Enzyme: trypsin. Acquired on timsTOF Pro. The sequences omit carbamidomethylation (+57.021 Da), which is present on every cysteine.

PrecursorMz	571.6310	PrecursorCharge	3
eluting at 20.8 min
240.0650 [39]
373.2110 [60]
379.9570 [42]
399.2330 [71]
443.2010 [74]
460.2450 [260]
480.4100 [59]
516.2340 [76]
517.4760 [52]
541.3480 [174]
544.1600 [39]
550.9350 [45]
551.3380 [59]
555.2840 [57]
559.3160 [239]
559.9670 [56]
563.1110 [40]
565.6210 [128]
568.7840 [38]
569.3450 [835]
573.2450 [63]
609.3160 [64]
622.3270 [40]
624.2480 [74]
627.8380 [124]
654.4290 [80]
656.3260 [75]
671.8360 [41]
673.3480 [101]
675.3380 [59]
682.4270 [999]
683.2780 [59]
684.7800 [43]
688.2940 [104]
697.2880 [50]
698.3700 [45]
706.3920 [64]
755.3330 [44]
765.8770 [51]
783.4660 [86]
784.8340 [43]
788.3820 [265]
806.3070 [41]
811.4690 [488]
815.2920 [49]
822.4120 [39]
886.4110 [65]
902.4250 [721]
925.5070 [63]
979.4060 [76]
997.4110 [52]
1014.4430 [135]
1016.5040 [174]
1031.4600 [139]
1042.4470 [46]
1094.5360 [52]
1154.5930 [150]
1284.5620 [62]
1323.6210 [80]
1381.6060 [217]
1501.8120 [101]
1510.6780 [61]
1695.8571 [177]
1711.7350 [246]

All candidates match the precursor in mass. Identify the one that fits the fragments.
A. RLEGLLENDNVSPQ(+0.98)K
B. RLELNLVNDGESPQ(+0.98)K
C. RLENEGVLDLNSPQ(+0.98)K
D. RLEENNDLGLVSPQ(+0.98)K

Candidate A, RLEGLLENDNVSPQ(+0.98)K. Matching the b and y ions to the spectrum gives 14 for A, 3 for B, 3 for C and 5 for D.

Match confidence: 98%
Fragment matches: y3 at 373.2110; y4 at 460.2450; y5 at 559.3160; y6 at 673.3480; y7 at 788.3820; y8 at 902.4250; y9 at 1031.4600; y9++ at 516.2340; b3 at 399.2330; b5 at 569.3450; b6 at 682.4270; b7 at 811.4690; b8 at 925.5070; b10 at 1154.5930; y6-NH3 at 656.3260; y8-NH3++ at 443.2010; y9-NH3 at 1014.4430; b5-H2O at 551.3380; b10-H2O++ at 568.7840; a5 at 541.3480; a6 at 654.4290; parent-H2O+++ at 565.6210